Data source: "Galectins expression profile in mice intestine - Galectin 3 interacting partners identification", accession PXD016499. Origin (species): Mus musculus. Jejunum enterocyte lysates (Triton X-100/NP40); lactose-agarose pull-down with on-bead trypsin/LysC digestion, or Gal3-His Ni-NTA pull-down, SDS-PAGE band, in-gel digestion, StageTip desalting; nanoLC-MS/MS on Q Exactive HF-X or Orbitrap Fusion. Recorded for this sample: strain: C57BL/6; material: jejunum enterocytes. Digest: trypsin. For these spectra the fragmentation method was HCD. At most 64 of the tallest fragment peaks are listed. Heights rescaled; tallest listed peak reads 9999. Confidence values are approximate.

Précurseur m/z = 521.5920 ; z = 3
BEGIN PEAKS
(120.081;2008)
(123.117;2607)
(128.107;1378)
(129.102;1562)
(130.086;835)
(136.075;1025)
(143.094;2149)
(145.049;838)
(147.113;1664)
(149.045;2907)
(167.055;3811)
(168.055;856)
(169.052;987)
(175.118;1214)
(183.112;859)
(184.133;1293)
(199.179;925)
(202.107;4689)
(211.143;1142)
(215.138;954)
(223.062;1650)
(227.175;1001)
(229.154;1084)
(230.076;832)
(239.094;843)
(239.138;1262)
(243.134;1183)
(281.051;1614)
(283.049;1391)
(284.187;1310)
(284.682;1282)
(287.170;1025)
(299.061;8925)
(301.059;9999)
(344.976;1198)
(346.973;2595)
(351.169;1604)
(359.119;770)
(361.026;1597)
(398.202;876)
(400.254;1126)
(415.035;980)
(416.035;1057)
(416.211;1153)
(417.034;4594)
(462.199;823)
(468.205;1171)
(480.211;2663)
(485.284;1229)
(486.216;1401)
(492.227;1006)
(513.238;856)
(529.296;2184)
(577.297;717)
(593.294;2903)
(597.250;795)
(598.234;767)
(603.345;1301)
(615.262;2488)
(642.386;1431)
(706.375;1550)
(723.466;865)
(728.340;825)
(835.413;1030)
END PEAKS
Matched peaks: 147.113 is y1+; 351.169 is y3+; 480.211 is y4+; 593.294 is y5+; 706.375 is y6+; 835.413 is y7+; 486.216 is b4+; 615.262 is b5+; 728.340 is b6+; 129.102 is y1-H2O+; 130.086 is y1-NH3+; 287.170 is y3-CH4SO+; 416.211 is y4-CH4SO+; 462.199 is y4-H2O+; 529.296 is y5-CH4SO+; 239.138 is b2-H2O+; 468.205 is b4-H2O+; 597.250 is b5-H2O+; 598.234 is b5-NH3+; 229.154 is a2+; 359.119 is int NDE
First choice: [+42.0106]-TLNDELEIIEGM[+15.9949]K, 0.85
Modified residues: acetylation on the N-terminus and oxidation on M12
Monoisotopic mass: 1561.7545 Da
Precursor mass error: -0.2 ppm
Explained intensity: 27%
Cleavages seen: 8 of 12
Protein's organism: Mus musculus
Observed mass: 1561.754 Da